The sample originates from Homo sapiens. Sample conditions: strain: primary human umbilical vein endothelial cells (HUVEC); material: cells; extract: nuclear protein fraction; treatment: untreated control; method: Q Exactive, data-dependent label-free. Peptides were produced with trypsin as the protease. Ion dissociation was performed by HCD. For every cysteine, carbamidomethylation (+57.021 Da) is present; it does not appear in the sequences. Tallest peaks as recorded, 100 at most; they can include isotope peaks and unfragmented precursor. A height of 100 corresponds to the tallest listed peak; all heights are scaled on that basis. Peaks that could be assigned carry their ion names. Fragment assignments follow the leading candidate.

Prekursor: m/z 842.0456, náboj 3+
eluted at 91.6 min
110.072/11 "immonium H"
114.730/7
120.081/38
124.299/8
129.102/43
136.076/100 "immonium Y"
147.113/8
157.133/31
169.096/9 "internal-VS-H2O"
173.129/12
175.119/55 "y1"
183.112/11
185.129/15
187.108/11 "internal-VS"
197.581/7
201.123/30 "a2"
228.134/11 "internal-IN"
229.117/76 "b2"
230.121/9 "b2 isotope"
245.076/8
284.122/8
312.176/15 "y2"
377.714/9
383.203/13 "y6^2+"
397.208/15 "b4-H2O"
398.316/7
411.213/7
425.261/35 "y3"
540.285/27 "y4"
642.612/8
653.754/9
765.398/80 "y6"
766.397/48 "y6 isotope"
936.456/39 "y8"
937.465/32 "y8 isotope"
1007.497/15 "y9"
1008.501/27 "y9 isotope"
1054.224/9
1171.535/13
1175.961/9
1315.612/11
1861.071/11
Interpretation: IDVSINECYDGSYAGNPQDIHR at M+1 (fairly confident, 90%)
Molecular formula: C106H159N31O39S
Theoretical neutral mass: 2522.1132 Da
Protein: Polycomb protein SUZ12 (SUZ12, Q15022)
Protein's organism: Homo sapiens
Order not fixed by the main ion series: I1-D2, V3-Y13, G15-N16, P17-Q18